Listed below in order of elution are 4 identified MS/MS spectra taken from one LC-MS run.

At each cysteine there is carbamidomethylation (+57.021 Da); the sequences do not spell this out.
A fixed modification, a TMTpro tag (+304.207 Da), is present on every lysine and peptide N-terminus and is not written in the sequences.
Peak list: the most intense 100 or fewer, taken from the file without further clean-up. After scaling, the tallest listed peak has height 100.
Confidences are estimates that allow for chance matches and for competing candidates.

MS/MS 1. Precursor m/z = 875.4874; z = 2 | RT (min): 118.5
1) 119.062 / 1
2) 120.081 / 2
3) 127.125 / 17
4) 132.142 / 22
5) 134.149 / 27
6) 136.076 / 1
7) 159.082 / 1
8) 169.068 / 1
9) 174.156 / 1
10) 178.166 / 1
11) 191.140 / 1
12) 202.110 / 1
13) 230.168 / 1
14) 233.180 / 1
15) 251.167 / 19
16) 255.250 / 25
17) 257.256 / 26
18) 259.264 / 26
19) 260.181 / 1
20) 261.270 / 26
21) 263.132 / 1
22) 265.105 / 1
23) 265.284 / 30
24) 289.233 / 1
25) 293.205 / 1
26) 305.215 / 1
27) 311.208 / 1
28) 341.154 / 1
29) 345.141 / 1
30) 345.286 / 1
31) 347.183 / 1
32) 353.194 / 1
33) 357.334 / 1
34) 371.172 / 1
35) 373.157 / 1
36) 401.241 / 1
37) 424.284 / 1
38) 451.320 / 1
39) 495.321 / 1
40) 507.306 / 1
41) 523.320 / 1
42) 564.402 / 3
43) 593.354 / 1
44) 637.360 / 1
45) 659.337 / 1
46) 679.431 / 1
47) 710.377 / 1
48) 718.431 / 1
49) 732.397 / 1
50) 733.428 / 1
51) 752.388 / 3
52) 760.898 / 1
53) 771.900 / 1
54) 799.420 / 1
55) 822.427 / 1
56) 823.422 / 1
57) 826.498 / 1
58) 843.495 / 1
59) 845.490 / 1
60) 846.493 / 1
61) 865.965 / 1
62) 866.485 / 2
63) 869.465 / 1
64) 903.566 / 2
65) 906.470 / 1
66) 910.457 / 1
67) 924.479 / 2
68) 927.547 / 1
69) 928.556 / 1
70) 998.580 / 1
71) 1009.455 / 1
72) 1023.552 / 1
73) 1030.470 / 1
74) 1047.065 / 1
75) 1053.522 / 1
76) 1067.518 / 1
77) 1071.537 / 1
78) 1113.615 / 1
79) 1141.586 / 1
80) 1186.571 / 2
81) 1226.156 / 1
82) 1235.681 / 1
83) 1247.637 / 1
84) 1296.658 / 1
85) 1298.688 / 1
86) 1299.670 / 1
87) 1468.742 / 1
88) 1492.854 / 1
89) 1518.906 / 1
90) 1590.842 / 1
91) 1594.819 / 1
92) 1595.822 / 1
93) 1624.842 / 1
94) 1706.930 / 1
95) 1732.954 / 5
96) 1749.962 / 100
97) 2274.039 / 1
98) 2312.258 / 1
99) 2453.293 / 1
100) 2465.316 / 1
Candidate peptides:
* FANDATFDIK | probable
Intensity explained: 51%
Observed mass: 1748.960 Da
Stretches of unproven order: none
Matched peaks: 120.081 Imm-F, 127.125 reporter ion, 132.142 reporter ion, 134.149 reporter ion, 305.215 tag ion, 424.284 a1, 451.320 y1, 495.321 a2, 523.320 b2, 564.402 y2, 637.360 b3, 679.431 y3, 752.388 b4, 823.422 b5, 826.498 y4, 866.485 p-H2O++, 906.470 b6-H2O, 924.479 b6, 927.547 y5, 998.580 y6, 1053.522 b7-H2O, 1071.537 b7, 1113.615 y7, 1186.571 b8, 1298.688 y9, 1749.962 p

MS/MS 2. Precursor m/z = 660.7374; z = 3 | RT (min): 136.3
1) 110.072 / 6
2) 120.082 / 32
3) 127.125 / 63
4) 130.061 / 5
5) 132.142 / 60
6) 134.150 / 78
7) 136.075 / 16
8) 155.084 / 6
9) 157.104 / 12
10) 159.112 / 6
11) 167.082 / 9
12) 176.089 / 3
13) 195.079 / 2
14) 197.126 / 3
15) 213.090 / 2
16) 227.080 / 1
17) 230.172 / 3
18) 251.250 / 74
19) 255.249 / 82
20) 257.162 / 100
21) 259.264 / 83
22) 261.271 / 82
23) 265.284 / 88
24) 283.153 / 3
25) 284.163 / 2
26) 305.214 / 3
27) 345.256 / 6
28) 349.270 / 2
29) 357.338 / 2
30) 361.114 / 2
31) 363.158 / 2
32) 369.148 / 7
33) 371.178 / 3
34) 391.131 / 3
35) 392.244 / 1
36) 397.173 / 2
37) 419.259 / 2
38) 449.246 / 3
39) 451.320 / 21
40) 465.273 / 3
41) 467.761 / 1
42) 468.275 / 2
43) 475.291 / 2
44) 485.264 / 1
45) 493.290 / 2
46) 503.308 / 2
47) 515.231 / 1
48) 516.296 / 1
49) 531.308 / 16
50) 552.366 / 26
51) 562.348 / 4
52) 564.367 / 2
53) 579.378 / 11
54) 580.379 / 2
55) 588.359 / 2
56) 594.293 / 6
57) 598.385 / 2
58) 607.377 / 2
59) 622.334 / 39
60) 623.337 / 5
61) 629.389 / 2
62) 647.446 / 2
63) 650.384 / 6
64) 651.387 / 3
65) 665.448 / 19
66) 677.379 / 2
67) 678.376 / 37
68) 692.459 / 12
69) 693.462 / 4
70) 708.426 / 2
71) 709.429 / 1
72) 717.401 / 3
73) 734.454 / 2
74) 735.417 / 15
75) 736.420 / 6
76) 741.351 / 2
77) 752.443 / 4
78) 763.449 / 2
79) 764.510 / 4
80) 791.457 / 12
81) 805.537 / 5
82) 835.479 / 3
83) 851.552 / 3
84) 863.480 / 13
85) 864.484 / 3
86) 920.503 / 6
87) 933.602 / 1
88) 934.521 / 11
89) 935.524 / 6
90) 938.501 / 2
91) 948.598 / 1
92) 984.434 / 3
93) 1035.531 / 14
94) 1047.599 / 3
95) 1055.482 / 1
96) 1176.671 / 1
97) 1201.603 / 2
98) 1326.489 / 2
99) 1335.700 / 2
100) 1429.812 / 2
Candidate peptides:
* STELQALQILQK | probable
Intensity explained: 30%
Observed mass: 1979.190 Da
Stretches of unproven order: none
Matched peaks: 127.125 reporter ion, 132.142 reporter ion, 134.150 reporter ion, 305.214 tag ion, 392.244 b1, 451.320 y1, 475.291 b2-H2O, 493.290 b2, 562.348 y2-NH3, 579.378 y2, 580.379 y2 13C, 622.334 b3, 623.337 b3 13C, 692.459 y3, 693.462 y3 13C, 717.401 b4-H2O, 735.417 b4, 736.420 b4 13C, 805.537 y4, 835.479 a5, 863.480 b5, 864.484 b5 13C, 933.602 y5, 934.521 b6, 935.524 b6 13C, 1047.599 b7

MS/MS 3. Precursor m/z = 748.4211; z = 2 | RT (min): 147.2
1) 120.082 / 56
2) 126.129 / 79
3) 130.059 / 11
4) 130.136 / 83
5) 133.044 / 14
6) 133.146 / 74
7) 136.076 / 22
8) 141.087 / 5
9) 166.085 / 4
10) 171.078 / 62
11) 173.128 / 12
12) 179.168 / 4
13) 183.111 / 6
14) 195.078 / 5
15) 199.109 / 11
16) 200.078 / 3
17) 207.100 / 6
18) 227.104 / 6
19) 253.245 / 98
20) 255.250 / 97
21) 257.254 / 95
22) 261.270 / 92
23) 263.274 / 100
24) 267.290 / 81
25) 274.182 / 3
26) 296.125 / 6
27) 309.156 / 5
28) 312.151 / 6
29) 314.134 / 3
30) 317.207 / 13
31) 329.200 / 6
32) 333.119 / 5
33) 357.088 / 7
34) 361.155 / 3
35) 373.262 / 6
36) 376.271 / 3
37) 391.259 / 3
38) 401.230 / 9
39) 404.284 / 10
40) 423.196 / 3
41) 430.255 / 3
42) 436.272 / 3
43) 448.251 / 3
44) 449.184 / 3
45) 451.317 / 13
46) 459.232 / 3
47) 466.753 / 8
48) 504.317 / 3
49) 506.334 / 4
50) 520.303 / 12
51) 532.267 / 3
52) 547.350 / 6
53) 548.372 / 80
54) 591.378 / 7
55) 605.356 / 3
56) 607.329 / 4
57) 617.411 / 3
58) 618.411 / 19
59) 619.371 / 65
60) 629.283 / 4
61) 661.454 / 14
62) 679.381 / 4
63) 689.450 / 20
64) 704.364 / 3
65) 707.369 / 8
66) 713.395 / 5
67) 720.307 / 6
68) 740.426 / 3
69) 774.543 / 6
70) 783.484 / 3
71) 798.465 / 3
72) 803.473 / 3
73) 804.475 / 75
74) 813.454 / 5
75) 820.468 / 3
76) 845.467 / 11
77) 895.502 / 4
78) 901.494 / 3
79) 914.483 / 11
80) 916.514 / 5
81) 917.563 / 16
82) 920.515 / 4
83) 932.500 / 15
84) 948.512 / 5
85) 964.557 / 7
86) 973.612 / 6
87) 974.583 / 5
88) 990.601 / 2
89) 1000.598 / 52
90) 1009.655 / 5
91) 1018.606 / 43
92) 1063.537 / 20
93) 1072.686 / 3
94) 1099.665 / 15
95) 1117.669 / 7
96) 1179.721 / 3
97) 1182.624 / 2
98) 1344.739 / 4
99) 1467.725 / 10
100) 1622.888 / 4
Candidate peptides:
* VTLADITVVCT | confident
Intensity explained: 29%
Observed mass: 1494.828 Da
Stretches of unproven order: T2-L3, V9-T11
Matched peaks: 126.129 reporter ion, 130.136 reporter ion, 133.044 Imm-C(cam), 133.146 reporter ion, 361.155 y3-H2O, 404.284 b1, 618.411 b3, 661.454 a4, 689.450 b4, 804.475 b5, 917.563 b6, 1000.598 b7-H2O, 1018.606 b7, 1099.665 b8-H2O, 1117.669 b8

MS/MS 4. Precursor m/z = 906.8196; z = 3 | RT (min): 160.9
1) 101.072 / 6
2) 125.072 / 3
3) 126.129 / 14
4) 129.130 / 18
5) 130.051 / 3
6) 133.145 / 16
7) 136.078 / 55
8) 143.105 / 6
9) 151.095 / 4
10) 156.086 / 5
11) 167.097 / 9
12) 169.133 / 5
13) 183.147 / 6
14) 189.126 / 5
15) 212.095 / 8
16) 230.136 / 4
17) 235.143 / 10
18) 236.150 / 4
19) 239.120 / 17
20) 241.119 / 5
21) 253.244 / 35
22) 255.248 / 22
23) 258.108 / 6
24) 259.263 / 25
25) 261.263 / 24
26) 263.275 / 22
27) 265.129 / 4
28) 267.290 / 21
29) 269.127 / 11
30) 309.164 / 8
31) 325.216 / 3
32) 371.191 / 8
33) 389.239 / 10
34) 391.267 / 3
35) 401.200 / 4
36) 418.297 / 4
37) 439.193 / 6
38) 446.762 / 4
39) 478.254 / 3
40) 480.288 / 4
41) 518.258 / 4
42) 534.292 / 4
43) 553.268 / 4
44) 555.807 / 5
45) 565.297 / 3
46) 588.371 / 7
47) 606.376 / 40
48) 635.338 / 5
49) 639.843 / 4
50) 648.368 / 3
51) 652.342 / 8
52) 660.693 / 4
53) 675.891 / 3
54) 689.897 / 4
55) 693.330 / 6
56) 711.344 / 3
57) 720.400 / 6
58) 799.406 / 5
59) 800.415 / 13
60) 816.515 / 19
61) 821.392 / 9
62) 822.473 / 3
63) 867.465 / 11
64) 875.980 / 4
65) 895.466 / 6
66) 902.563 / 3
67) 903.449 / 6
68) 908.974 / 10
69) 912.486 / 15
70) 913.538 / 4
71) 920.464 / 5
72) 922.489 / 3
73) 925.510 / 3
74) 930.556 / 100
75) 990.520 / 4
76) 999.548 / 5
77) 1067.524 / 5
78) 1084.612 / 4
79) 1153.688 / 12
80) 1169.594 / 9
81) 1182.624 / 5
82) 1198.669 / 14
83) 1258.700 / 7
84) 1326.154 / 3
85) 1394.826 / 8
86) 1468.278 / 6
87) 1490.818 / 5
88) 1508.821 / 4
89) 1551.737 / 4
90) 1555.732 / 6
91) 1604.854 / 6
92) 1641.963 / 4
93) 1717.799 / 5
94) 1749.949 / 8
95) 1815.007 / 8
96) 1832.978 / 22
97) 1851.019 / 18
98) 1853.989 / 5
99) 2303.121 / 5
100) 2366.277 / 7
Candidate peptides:
* ISTPLNPGNPVNNQVFIQEYVA | probable
Intensity explained: 39%
Observed mass: 2717.437 Da
Stretches of unproven order: S2-T3, P4-L5, P7-G8, P10-N12, N13-Y20, V21-A22
Matched peaks: 101.072 Imm-Q, 126.129 reporter ion, 129.130 reporter ion, 133.145 reporter ion, 136.078 Imm-Y, 189.126 y2, 371.191 int IQE, 418.297 b1, 518.258 int FIQE, 553.268 int PVNNQ, 588.371 b3-H2O, 606.376 b3, 652.342 int PVNNQV, 816.515 b5, 902.563 a6, 913.538 b6-NH3, 930.556 b6, 1084.612 b8, 1198.669 b9, 1490.818 b12-H2O, 1508.821 b12, 1604.854 b13-H2O, 1832.978 b15-NH3

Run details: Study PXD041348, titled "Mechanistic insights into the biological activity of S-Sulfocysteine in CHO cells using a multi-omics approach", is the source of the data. Sample from Cricetulus griseus. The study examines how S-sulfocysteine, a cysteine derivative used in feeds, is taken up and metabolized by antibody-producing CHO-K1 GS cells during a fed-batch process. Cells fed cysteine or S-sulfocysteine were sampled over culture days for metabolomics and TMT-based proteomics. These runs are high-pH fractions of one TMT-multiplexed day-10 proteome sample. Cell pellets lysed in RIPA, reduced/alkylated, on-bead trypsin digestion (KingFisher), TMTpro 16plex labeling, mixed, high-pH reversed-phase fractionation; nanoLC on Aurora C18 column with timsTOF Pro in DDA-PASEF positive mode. Sample details: run type: fraction series; strain: CHO-K1 GS; material: cells; extract: tryptic peptides, high pH reversed-phase fraction; fraction: fraction 3. Protein cleavage by trypsin. Acquisition was done on timsTOF Pro.